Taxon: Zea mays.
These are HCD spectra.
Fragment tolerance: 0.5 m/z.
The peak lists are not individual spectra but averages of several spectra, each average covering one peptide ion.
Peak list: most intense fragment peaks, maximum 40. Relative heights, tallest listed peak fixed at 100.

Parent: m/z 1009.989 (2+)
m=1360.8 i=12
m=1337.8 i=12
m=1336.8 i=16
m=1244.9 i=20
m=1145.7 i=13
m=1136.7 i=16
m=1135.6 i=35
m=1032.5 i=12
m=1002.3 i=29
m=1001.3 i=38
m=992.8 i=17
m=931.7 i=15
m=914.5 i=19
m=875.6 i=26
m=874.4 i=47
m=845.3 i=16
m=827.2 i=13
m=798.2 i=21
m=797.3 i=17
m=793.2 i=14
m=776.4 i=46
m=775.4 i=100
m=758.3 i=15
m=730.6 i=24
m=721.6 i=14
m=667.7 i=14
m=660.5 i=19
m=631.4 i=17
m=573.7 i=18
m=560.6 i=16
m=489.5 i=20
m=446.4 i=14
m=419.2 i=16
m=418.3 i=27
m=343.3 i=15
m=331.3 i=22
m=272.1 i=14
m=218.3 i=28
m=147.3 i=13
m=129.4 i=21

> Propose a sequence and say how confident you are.
RDMAWDVGTGNGQAAASLAK
Posterior probability: 0.99

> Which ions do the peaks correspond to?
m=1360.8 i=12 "?"
m=1337.8 i=12 "?"
m=1336.8 i=16 "?"
m=1244.9 i=20 "y14+"
m=1145.7 i=13 "y13+"
m=1136.7 i=16 "?"
m=1135.6 i=35 "?"
m=1032.5 i=12 "b9+"
m=1002.3 i=29 "?"
m=1001.3 i=38 "parent-H2O++"
m=992.8 i=17 "?"
m=931.7 i=15 "b8+"
m=914.5 i=19 "b8-NH3+"
m=875.6 i=26 "b7+ isotope"
m=874.4 i=47 "b7+"
m=845.3 i=16 "?"
m=827.2 i=13 "?"
m=798.2 i=21 "?"
m=797.3 i=17 "?"
m=793.2 i=14 "?"
m=776.4 i=46 "b6+ isotope"
m=775.4 i=100 "b6+"
m=758.3 i=15 "b6-NH3+"
m=730.6 i=24 "b14++"
m=721.6 i=14 "?"
m=667.7 i=14 "?"
m=660.5 i=19 "b5+"
m=631.4 i=17 "y7+"
m=573.7 i=18 "y13++"
m=560.6 i=16 "y6+"
m=489.5 i=20 "y5+"
m=446.4 i=14 "a4+"
m=419.2 i=16 "?"
m=418.3 i=27 "y4+"
m=343.3 i=15 "?"
m=331.3 i=22 "y3+"
m=272.1 i=14 "b2+"
m=218.3 i=28 "y2+"
m=147.3 i=13 "y1+"
m=129.4 i=21 "?"

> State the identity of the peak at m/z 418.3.
Identity of m/z 418.3: y4+ - the last 4 residues (SLAK), charge 1+.